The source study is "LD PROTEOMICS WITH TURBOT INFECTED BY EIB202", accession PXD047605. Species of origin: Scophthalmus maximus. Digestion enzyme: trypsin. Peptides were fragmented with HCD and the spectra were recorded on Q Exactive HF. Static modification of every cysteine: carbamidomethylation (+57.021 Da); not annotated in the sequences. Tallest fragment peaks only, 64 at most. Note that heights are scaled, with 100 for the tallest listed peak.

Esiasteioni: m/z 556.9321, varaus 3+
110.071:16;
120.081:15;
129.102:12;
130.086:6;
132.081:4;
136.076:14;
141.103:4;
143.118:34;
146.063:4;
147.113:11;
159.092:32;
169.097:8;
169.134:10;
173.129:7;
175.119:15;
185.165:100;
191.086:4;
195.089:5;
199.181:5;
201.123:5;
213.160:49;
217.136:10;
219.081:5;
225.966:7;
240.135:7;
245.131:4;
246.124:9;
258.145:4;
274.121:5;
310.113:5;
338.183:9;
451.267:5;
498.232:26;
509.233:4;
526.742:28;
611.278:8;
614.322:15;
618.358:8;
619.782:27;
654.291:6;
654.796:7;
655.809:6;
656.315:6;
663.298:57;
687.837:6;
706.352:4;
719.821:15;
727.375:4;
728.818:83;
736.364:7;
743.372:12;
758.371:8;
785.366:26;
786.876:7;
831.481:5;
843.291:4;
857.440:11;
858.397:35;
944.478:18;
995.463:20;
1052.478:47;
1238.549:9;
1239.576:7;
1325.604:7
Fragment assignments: 175.119 y1 +R, 338.183 y2 +Y, 451.267 y3 +L, 614.322 y4 +Y, 743.372 y5 +E, 858.397 y6 +D, 995.463 y7 +H, 498.232 y7^2+, 1052.478 y8 +G, 526.742 y8^2+, 1238.549 y9 +W, 619.782 y9^2+, 663.298 y10^2+ +S, 728.818 y11^2+ +M, 785.366 y12^2+ +L, 213.160 b2 +VL, 654.291 y10-H2O^2+, 656.315 b6-H2O, 185.165 a2, 191.086 int MS-CO, 195.089 int GH, 217.136 int LM-CO, 219.081 int MS, 245.131 int LM, 310.113 int GHD, 110.071 Imm-H, 136.076 Imm-Y, 159.092 Imm-W, 654.796 y10-H2O^2+ M+1
Top hit: VLMSWGHDEYLYR (very strong, 99%)
Monoisotopic mass: 1667.7766 Da
Precursor mass error: -1.3 ppm
Intensity explained: 70%
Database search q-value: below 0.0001
Measured neutral mass: 1667.774 Da